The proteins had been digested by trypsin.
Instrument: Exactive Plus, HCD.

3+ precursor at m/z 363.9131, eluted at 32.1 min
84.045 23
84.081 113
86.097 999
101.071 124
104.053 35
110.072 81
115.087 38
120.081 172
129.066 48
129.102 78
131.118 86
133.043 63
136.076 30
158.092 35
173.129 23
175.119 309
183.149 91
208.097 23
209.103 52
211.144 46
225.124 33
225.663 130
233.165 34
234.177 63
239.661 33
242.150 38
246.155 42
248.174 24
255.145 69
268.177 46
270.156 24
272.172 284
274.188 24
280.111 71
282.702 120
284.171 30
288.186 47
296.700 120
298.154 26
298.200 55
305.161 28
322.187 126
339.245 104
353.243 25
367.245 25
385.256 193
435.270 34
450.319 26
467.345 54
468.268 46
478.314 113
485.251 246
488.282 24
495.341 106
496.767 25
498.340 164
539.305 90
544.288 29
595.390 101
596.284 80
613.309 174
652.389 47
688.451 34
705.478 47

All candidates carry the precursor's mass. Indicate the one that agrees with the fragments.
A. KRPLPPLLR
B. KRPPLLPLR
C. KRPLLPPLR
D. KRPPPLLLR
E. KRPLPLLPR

KRPLPLLPR, labeled E.

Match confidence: 0.99
Peak annotations: 84.081 imm(K-NH3); 86.097 imm(L/I); 158.092 y1-NH3; 175.119 y1; 183.149 int PL-CO; 211.144 int PL; 239.661 b4-NH3++; 248.174 b4++; 255.145 y2-NH3; 268.177 b2-NH3; 272.172 y2; 288.186 b5-NH3++; 296.700 b5++; 298.200 y5++; 353.243 b6++; 367.245 y3-H2O; 385.256 y3; 467.345 a4; 478.314 b4-NH3; 495.341 b4; 498.340 y4; 595.390 y5; 688.451 b6-NH3; 705.478 b6